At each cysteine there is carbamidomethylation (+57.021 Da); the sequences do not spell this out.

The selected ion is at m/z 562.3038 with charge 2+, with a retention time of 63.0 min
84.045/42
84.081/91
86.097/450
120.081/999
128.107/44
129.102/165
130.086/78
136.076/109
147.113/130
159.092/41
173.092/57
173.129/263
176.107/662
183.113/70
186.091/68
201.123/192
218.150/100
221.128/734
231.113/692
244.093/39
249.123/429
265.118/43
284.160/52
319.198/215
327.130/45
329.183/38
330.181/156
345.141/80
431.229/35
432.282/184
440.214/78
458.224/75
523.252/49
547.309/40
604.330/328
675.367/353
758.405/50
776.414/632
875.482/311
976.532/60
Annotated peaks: 120.081 [immonium F]; 221.128 [a2]; 231.113 [b2-H2O]; 776.414 [y8]; 86.097 [immonium L/I]; 249.123 [b2]; 675.367 [y7]; 604.330 [y6]; 875.482 [y9]; 319.198 [y3]; 201.123 [y2-NH3]; 432.282 [y4]; 129.102 [y1-H2O]; 330.181 [b3-H2O]; 147.113 [y1]; 218.150 [y2]; 84.081 [immonium K-NH3]; 345.141 [internal-TAGD]; 130.086 [y1-NH3]; 976.532 [y10]; 173.092 [internal-TA]; 758.405 [y8-H2O]; 547.309 [y5]; 244.093 [internal-AGD]; 329.183 [y7-H2O++]; 431.229 [b4-H2O]
Assignment: FTVTAGDLTAK, very high
Elemental formula: C50H82N12O17; Calculated monoisotopic mass: 1122.5921 Da; Error: +0.9 ppm; Bonds covered: 10 of 10; From protein: Protein disulfide-isomerase (pdia2, A0A8C4IP19); Position in protein: 377-387; Protein's organism: Dicentrarchus labrax

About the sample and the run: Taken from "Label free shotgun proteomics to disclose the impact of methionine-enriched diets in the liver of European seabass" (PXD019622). Taxon: Dicentrarchus labrax. The sample: material: liver; time: 85 days of feeding. Proteins were digested with trypsin. The measurements were made on Q Exactive.